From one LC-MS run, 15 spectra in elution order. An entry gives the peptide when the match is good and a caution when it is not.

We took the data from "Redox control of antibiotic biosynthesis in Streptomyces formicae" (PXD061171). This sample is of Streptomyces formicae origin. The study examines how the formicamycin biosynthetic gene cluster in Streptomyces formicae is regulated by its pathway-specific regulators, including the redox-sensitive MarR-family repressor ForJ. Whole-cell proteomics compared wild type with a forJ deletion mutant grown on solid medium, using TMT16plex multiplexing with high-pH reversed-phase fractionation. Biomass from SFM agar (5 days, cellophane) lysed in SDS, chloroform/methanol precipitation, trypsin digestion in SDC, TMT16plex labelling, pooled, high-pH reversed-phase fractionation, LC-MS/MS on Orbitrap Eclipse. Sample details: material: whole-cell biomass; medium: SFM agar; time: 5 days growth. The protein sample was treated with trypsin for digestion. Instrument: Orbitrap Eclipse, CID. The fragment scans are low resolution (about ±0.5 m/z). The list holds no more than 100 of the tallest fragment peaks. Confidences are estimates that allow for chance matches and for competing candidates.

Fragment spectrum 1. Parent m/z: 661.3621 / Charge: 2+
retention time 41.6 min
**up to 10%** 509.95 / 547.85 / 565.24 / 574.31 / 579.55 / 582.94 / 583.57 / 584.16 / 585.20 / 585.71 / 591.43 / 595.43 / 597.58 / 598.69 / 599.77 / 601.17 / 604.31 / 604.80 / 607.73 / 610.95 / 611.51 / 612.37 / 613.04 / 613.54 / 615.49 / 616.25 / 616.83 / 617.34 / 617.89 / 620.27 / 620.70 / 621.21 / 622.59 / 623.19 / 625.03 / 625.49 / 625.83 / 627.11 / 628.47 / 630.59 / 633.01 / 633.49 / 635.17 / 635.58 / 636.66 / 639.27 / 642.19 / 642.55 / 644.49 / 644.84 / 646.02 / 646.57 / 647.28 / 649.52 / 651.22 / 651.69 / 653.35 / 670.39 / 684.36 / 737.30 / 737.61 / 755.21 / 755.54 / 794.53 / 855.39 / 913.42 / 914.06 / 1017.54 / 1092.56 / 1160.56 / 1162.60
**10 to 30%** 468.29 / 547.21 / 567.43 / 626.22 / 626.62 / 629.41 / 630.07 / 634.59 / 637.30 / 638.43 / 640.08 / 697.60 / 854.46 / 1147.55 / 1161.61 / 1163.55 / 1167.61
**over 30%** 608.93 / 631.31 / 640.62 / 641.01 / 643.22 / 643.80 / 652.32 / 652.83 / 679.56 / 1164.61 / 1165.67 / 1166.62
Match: [TMTpro]-YVAVGHSER (prob. 0.75)
Fragment annotation: 468.29 b1+, 567.43 b2+, 585.20 y5+, 638.43 b3+, 652.32 precursor-H2O++, 684.36 y6+, 755.54 y7+, 794.53 b5+, 854.46 y8+, 855.39 y8+ iso1, 1147.55 b8+

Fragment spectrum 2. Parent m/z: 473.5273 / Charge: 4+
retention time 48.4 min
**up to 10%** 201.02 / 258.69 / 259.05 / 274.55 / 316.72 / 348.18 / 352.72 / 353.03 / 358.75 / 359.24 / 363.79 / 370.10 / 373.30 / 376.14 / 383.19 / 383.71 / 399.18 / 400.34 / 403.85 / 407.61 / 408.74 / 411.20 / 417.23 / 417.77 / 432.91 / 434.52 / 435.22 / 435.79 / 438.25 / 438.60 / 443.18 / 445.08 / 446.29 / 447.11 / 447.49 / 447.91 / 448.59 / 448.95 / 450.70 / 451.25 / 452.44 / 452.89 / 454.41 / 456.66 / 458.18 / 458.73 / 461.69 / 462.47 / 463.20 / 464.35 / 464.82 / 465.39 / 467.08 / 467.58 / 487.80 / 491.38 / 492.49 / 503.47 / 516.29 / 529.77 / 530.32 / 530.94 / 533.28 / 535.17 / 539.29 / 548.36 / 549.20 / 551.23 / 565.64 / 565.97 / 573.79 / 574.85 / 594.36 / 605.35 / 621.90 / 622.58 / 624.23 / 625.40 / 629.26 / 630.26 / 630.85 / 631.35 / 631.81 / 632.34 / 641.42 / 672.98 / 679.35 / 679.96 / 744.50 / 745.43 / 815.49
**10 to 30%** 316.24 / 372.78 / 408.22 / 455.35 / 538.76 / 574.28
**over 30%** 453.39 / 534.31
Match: [TMTpro]-ASAPLAENERPK[TMTpro] (prob. 0.99)
Formula: C70[13C]14H141N19[15N]4O25
Calculated mass: 1890.0820 Da
Share of listed intensity explained: 56%
Taxon: Streptomyces formicae
Order taken from the database: E7-R10
Fragment annotation: 316.24 b4++, 372.78 b5++, 376.14 b1+, 408.22 b6++, 451.25 y1+, 453.39 y9+++, 463.20 b2+, 534.31 b3+, 535.17 b3+ iso1, 538.76 y6++, 548.36 y2+, 549.20 y2+ iso1, 574.28 y7++, 630.85 y8++, 631.35 b4+, 679.35 y9++, 744.50 b5+, 745.43 b5+ iso1

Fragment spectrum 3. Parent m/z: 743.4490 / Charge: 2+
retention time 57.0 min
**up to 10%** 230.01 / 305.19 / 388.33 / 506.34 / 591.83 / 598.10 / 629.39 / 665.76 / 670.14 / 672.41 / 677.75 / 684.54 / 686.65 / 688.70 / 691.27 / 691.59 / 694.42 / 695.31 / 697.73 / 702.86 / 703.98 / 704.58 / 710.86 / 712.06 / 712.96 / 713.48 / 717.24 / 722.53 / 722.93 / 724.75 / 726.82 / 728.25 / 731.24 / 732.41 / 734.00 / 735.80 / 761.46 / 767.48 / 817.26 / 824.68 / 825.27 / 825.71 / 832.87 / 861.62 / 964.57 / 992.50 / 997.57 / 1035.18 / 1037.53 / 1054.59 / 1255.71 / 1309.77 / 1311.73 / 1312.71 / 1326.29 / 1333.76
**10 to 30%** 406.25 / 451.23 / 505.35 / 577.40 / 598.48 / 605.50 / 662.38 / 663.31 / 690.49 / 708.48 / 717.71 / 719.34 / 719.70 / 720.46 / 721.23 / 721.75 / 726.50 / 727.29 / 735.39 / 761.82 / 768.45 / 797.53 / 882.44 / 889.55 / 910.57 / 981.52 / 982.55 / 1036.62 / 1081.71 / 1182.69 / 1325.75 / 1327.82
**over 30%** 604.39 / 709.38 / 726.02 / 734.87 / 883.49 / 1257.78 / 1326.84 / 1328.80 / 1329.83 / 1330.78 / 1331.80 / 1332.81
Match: [TMTpro]-TVVYGPGGK[TMTpro] (prob. 0.75)
Fragment annotation: 406.25 b1+, 451.23 y1+, 505.35 b2+, 604.39 b3+, 662.38 y4+, 719.34 y5+, 734.87 precursor-H2O++, 767.48 b4+, 824.68 b5+, 882.44 y6+, 964.57 y7-NH3+, 981.52 y7+

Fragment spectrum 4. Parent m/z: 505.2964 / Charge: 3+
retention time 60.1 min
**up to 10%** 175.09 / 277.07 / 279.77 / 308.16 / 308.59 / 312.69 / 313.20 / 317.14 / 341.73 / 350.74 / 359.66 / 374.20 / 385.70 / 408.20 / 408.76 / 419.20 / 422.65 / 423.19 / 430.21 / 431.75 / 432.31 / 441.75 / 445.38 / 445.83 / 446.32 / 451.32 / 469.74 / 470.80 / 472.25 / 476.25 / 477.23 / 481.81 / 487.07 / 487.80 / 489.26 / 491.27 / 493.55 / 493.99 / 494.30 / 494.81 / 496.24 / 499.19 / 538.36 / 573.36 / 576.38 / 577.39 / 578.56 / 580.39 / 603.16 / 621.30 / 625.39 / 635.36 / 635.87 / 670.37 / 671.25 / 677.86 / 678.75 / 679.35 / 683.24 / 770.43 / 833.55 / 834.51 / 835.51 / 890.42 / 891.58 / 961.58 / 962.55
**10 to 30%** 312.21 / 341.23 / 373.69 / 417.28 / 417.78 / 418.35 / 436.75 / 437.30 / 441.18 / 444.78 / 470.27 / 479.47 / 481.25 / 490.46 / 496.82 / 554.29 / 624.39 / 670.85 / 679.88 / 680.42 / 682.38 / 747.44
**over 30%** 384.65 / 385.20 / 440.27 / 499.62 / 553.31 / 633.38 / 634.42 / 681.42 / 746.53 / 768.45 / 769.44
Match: [TMTpro]-IASGISGAIQHR (prob. 0.99)
Formula: C59[13C]7H113N19[15N]2O19
Calculated mass: 1512.8697 Da
Share of listed intensity explained: 59%
Order taken from the database: I1-A2
Fragment annotation: 175.09 y1+, 312.21 y2+, 312.69 y5++, 341.23 y6++, 384.65 y7++, 417.28 b6++, 436.75 b7-H2O++, 440.27 y3+, 441.18 y3+ iso1, 481.25 b8++, 489.26 b2+, 499.62 precursor-H2O+++, 553.31 y4+, 554.29 y4+ iso1, 576.38 b3+, 577.39 b3+ iso1, 624.39 y5+, 625.39 y5+ iso1, 633.38 b4+, 634.42 b4+ iso1, 670.37 b11++, 681.42 y6+, 682.38 y6+ iso1, 746.53 b5+, 747.44 b5+ iso1, 768.45 y7+, 769.44 y7+ iso1, 833.55 b6+, 961.58 b8+

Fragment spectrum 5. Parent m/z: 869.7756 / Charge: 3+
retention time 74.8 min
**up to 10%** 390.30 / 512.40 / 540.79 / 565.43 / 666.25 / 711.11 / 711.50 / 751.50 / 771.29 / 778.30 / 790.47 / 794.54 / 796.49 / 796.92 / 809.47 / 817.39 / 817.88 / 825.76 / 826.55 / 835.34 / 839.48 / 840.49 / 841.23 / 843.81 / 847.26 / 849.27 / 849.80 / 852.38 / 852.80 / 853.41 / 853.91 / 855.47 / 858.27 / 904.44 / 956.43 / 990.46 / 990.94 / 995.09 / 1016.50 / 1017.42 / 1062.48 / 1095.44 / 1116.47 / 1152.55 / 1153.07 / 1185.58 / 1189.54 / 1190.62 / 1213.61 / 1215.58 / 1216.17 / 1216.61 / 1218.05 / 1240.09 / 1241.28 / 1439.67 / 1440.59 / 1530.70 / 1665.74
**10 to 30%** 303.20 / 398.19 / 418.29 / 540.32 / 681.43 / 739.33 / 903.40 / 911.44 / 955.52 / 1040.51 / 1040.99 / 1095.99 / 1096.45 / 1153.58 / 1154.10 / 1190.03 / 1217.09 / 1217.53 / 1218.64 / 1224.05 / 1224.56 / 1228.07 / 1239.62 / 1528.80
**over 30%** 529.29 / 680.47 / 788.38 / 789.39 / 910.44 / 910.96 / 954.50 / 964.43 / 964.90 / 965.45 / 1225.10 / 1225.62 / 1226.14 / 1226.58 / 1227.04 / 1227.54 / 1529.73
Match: [TMTpro]-LFDADGRPTSQVLDC[Carbamidomethyl]VPEGAR (prob. 0.99)
Formula: C105[13C]7H180N30[15N]2O37S
Calculated mass: 2606.3083 Da
Share of listed intensity explained: 37%
Taxon: Streptomyces formicae
Order taken from the database: D5-R7, P8-V12, P17-E18, G19-A20
Fragment annotation: 303.20 y3+, 390.30 a1+, 418.29 b1+, 529.29 y5+, 540.32 b7++, 565.43 b2+, 680.47 b3+, 681.43 b3+ iso1, 751.50 b4+, 771.29 y7-NH3+, 788.38 y7+, 789.39 y7+ iso1, 796.49 b12++, 852.80 b13++, 903.40 y8+, 904.44 y8+ iso1, 910.96 b14++, 964.90 y18++, 990.46 b15++, 1016.50 y9+, 1017.42 y9+ iso1, 1040.51 b16++, 1062.48 b7-NH3+, 1095.99 y20++, 1153.07 b18++, 1217.53 b20++, 1528.80 y14+

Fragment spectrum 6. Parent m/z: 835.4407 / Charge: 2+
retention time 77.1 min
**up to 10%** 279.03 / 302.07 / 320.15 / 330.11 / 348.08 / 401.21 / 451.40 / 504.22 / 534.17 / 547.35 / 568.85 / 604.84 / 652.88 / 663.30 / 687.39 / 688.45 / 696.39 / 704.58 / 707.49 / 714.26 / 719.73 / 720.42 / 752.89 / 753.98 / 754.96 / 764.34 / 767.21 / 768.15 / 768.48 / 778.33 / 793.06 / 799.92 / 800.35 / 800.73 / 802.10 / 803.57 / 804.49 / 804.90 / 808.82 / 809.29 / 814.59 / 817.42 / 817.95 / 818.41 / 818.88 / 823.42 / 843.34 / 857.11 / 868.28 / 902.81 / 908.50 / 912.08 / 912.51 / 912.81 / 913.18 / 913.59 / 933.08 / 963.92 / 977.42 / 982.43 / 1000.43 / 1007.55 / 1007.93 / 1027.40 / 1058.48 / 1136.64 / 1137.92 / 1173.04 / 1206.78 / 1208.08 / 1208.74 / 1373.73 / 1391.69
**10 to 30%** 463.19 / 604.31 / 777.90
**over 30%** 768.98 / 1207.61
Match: [TMTpro]-ALAGAGYVEAPSYP (prob. 0.90)
Formula: C71[13C]7H117N15[15N]2O23
Calculated mass: 1668.8684 Da
Share of listed intensity explained: 23%
Taxon: Streptomyces formicae
Order taken from the database: A1-V8, P11-S12, Y13-P14
Fragment annotation: 463.19 y4+, 534.17 y5+, 663.30 y6+, 1007.55 b8+, 1136.64 b9+, 1207.61 b10+, 1391.69 b12+

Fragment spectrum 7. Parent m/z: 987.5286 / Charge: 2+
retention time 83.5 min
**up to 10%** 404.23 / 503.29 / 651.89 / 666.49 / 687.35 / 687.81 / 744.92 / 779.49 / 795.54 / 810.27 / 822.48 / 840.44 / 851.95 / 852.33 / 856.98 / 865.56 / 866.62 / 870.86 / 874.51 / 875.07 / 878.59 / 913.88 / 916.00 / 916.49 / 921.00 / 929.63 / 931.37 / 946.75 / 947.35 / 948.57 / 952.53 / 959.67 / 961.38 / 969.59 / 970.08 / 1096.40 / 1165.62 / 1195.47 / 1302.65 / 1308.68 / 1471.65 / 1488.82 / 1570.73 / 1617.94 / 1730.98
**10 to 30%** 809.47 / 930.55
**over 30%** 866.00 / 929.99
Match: [TMTpro]-VVYLVTGEHADEIQP (prob. 0.65) / [TMTpro]-VVYLVTGEHADELQP (prob. 0.30)
The sequence fits with Ile and with Leu.
Fragment annotation (first sequence): 651.89 b9++, 687.35 b10++, 744.92 b11++, 809.47 y7+, 810.27 y7+ iso1, 866.00 b13++, 878.59 b5+, 929.99 b14++, 1165.62 b8+, 1488.82 b11+, 1730.98 b13+

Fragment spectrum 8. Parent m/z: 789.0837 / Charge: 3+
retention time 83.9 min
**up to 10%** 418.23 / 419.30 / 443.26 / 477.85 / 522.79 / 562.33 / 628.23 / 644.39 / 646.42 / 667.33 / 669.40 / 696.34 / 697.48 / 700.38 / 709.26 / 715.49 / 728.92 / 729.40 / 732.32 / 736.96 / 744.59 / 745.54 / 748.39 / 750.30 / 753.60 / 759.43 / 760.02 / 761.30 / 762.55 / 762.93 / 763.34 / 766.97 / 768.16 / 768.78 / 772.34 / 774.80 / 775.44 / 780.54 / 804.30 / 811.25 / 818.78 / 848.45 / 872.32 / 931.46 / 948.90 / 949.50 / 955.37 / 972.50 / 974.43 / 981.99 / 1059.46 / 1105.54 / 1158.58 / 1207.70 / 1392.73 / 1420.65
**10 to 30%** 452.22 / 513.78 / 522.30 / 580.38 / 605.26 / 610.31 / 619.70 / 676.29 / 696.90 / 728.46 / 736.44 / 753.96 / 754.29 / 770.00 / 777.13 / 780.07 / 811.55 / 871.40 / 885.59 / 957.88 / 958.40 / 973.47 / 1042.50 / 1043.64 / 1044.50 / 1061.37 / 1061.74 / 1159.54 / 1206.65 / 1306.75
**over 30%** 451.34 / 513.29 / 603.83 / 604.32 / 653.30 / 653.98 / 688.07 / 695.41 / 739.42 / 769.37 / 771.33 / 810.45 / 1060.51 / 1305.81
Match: [TMTpro]-LAEGPLSAYVSYDN[Deamidated]EK[TMTpro] (prob. 0.99)
Formula: C94[13C]14H167N19[15N]4O35
Calculated mass: 2364.2346 Da
Share of listed intensity explained: 55%
Taxon: Streptomyces formicae
Order taken from the database: A2-L6
Fragment annotation: 418.23 b1+, 451.34 y1+, 452.22 y1+ iso1, 513.29 b8-H2O++, 522.30 b8++, 562.33 y2-H2O+, 580.38 y2+, 603.83 b9++, 653.30 b10++, 688.07 b11-H2O++, 695.41 y3+, 696.34 y3+ iso1, 696.90 b11++, 769.37 b12-H2O++, 810.45 y4+, 885.59 b6+, 957.88 b15++, 972.50 b7+, 973.47 y5+, 1042.50 y6-H2O+, 1043.64 b8+, 1044.50 b8+ iso1, 1060.51 y6+, 1061.37 y6+ iso1, 1159.54 y7+, 1206.65 b9+, 1207.70 b9+ iso1, 1305.81 b10+, 1306.75 b10+ iso1, 1392.73 b11+

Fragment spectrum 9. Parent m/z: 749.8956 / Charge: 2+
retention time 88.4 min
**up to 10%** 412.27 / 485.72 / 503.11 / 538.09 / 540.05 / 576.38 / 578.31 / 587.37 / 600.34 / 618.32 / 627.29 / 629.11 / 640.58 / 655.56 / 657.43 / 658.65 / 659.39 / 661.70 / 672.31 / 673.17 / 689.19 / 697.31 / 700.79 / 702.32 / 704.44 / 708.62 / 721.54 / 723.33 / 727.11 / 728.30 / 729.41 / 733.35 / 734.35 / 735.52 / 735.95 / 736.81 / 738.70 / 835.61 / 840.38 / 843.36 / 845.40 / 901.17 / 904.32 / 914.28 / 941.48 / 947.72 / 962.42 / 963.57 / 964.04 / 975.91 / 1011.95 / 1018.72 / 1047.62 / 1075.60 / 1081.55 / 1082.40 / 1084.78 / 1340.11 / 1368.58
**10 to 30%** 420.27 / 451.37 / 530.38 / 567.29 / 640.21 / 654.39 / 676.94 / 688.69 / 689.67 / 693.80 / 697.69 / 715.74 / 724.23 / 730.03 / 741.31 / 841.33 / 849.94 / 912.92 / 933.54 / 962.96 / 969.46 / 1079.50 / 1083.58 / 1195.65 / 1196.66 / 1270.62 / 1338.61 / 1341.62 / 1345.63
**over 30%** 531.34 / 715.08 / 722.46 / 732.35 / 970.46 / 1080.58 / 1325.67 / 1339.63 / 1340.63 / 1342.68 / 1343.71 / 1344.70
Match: [TMTpro]-DFSWEILER (prob. 0.80)
Fragment annotation: 420.27 b1+, 530.38 y4+, 567.29 b2+, 654.39 b3+, 659.39 y5+, 840.38 b4+, 845.40 y6+, 969.46 b5+, 1079.50 y8+, 1082.40 b6+, 1195.65 b7+

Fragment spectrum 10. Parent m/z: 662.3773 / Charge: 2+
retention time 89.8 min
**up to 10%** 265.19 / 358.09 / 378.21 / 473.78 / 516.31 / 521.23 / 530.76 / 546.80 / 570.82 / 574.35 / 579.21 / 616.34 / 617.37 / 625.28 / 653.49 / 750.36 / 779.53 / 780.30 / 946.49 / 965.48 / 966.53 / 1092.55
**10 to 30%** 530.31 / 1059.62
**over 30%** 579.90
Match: [TMTpro]-ASEGTPVIVF (prob. 0.90)
Formula: C55[13C]7H99N11[15N]2O18
Calculated mass: 1322.7407 Da
Share of listed intensity explained: 33%
Taxon: Streptomyces formicae
Order taken from the database: A1-T5, P6-V7, V9-F10
Fragment annotation: 265.19 y2+, 378.21 y3+, 530.31 b8++, 653.49 precursor-H2O++, 750.36 b5+, 946.49 b7+, 1059.62 b8+

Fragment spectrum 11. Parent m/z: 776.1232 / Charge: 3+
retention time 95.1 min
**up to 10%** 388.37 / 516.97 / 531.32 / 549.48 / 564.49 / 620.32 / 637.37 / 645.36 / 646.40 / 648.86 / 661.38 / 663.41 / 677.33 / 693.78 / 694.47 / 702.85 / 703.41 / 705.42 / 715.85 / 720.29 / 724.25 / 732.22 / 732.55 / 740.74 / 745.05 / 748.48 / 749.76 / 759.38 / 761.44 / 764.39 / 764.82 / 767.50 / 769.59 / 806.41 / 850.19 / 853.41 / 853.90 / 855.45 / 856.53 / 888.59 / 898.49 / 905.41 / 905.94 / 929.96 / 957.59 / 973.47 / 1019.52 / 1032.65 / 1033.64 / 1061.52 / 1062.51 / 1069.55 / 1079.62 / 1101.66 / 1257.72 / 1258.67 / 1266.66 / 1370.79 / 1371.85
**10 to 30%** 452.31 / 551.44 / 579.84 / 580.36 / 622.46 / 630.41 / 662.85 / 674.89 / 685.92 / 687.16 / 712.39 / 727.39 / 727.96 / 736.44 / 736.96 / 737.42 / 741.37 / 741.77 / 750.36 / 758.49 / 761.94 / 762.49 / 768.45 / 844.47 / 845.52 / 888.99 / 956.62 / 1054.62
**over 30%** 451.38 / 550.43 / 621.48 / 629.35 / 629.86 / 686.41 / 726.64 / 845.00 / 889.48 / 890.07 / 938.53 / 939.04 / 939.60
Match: [TMTpro]-PVVDVDTAGVITSFAVK[TMTpro] (prob. 0.99)
Formula: C94[13C]14H178N20[15N]4O31
Calculated mass: 2325.3441 Da
Share of listed intensity explained: 40%
Taxon: Streptomyces formicae
Order taken from the database: P1-A8
Fragment annotation: 451.38 y1+, 452.31 y1+ iso1, 550.43 y2+, 579.84 b9++, 621.48 y3+, 622.46 y3+ iso1, 629.35 b10++, 685.92 b11++, 736.44 b12++, 768.45 y4+, 769.59 y4+ iso1, 844.47 b14-H2O++, 855.45 y5+, 856.53 y5+ iso1, 889.48 b15++, 938.53 b16++, 939.60 y6-NH3+, 956.62 y6+, 957.59 y6+ iso1, 1101.66 b8+, 1257.72 b10+, 1258.67 b10+ iso1, 1370.79 b11+

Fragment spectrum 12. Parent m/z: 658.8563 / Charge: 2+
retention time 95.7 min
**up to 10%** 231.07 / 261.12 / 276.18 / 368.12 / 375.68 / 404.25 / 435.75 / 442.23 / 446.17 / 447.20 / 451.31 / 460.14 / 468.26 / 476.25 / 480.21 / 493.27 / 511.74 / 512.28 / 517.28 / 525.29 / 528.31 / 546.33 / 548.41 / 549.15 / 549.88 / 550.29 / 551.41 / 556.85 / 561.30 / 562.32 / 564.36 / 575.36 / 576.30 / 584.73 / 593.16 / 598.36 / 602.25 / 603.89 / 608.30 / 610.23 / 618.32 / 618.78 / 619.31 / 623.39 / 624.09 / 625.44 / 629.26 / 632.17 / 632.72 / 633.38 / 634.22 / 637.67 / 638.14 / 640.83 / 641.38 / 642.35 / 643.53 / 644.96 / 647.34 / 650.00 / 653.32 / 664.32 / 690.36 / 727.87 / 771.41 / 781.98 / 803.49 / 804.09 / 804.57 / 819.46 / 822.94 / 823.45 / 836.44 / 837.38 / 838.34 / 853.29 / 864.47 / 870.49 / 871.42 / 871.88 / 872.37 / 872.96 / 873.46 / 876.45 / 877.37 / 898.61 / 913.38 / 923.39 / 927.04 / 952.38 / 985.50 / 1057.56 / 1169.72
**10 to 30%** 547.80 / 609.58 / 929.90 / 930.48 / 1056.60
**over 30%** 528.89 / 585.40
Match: [TMTpro]-VFGYVDALE (prob. 0.90)
Formula: C56[13C]7H94N10[15N]2O18
Calculated mass: 1315.6985 Da
Share of listed intensity explained: 11%
Taxon: Streptomyces formicae
Order taken from the database: F2-Y4, L8-E9
Fragment annotation: 261.12 y2+, 404.25 b1+, 528.31 y5-H2O+, 650.00 precursor-H2O++, 771.41 b4+, 870.49 b5+, 985.50 b6+, 1056.60 b7+, 1057.56 b7+ iso1

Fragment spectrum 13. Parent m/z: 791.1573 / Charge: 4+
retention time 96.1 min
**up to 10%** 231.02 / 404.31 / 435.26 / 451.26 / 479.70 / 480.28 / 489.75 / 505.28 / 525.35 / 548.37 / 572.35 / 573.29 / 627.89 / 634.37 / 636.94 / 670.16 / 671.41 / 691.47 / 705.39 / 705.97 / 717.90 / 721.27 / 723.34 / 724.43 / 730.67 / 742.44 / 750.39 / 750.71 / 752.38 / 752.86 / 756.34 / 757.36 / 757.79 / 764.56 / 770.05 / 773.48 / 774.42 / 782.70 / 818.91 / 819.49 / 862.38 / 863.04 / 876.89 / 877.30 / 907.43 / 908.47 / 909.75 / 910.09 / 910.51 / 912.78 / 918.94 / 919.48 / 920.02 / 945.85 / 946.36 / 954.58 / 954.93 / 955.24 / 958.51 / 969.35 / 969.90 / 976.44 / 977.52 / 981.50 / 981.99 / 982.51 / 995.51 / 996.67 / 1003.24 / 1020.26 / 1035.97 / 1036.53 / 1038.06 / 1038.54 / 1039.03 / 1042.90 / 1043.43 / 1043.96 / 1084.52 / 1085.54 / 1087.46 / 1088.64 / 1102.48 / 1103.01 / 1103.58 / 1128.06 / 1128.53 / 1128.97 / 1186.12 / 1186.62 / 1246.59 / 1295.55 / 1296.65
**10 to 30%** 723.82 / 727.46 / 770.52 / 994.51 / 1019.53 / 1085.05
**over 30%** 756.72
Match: [TMTpro]-VTEGTDSPYALSHLDALESEAVHIFR (prob. 0.99)
Formula: C134[13C]7H218N34[15N]2O46
Calculated mass: 3160.6001 Da
Share of listed intensity explained: 23%
Taxon: Streptomyces formicae
Order taken from the database: T5-D6, P8-Y9, A10-A16, S19-E20, I24-R26
Fragment annotation: 404.31 b1+, 435.26 y3+, 505.28 b2+, 572.35 y4+, 573.29 y4+ iso1, 634.37 b3+, 671.41 y5+, 691.47 b4+, 723.82 y19+++, 742.44 y6+, 774.42 b5-H2O+, 907.43 b6+, 908.47 b6+ iso1, 954.58 y17++, 958.51 y8+, 981.99 b16++, 994.51 b7+, 995.51 b7+ iso1, 1038.06 b17++, 1085.05 y19++, 1087.46 y9+, 1128.06 y20++

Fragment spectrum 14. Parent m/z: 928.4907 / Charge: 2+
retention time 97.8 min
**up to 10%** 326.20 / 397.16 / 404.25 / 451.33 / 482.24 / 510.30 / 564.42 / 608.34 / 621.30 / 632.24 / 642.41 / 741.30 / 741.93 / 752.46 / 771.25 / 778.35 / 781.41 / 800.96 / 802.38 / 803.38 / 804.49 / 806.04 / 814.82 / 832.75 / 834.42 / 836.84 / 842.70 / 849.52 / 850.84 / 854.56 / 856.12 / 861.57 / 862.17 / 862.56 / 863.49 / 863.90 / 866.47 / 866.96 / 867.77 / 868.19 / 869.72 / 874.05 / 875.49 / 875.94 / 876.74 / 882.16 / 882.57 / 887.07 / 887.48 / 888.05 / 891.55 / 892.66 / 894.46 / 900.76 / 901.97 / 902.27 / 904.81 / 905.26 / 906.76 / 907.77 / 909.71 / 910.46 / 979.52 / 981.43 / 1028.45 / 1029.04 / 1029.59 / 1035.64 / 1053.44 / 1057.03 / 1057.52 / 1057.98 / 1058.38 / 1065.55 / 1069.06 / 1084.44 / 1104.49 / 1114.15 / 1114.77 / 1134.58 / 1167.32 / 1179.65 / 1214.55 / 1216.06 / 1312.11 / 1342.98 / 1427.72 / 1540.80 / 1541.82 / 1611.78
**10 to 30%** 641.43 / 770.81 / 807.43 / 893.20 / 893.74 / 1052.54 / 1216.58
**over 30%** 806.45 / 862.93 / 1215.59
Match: [TMTpro]-VANYGGDAYPDLAIL (prob. 0.99)
Formula: C79[13C]7H131N17[15N]2O26
Calculated mass: 1854.9688 Da
Share of listed intensity explained: 24%
Taxon: Streptomyces formicae
Order taken from the database: V1-D7, P10-L12
Fragment annotation: 641.43 y6+, 642.41 y6+ iso1, 781.41 a5+, 804.49 y7+, 875.49 y8+, 981.43 b7+, 1029.59 y10-H2O+, 1035.64 b8-NH3+, 1052.54 b8+, 1053.44 b8+ iso1, 1215.59 b9+, 1540.80 b12+, 1541.82 b12+ iso1, 1611.78 b13+

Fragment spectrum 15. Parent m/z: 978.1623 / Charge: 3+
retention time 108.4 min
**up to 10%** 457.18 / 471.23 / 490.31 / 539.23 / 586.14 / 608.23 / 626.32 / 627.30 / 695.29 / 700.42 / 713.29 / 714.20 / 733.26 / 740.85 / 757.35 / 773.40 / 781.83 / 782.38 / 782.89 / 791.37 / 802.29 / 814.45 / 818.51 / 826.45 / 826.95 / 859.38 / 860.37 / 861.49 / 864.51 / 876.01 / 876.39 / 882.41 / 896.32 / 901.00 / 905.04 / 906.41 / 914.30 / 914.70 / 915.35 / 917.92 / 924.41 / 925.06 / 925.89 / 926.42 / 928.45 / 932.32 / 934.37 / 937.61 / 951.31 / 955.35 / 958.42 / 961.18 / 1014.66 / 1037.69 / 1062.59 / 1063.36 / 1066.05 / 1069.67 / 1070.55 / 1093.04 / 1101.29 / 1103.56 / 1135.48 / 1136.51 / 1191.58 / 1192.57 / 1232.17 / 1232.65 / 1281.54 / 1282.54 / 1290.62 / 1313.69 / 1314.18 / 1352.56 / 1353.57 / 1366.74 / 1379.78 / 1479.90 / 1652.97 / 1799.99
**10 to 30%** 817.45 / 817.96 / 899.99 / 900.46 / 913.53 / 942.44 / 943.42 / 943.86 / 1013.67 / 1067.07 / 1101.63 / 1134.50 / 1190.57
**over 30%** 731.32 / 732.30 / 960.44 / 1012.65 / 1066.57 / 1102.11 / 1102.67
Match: [TMTpro]-ANPIGGVVGPAELTAFFQGAPYYDSS (prob. 0.99)
Formula: C129[13C]7H199N29[15N]2O41
Calculated mass: 2931.4615 Da
Share of listed intensity explained: 40%
Taxon: Streptomyces formicae
Order taken from the database: A1-N2, P3-I4, P10-E12, F17-Q18, P21-Y22, Y23-S26
Fragment annotation: 471.23 y4+, 490.31 b2+, 700.42 b4+, 713.29 y6-H2O+, 714.20 y6-H2O+ iso1, 731.32 y6+, 732.30 y6+ iso1, 782.38 b14-H2O++ or b14-NH3++, 802.29 y7+, 814.45 b6+, 817.45 b15-H2O++, 826.45 b15++, 859.38 y8+, 900.46 b16++, 913.53 b7+, 1012.65 b8+, 1013.67 b8+ iso1, 1037.69 b18++, 1066.57 b19++, 1069.67 b9+, 1070.55 b9+ iso1, 1101.63 b20++, 1134.50 y10+, 1135.48 y10+ iso1, 1281.54 y11+, 1352.56 y12+, 1353.57 y12+ iso1, 1366.74 b12+, 1479.90 b13+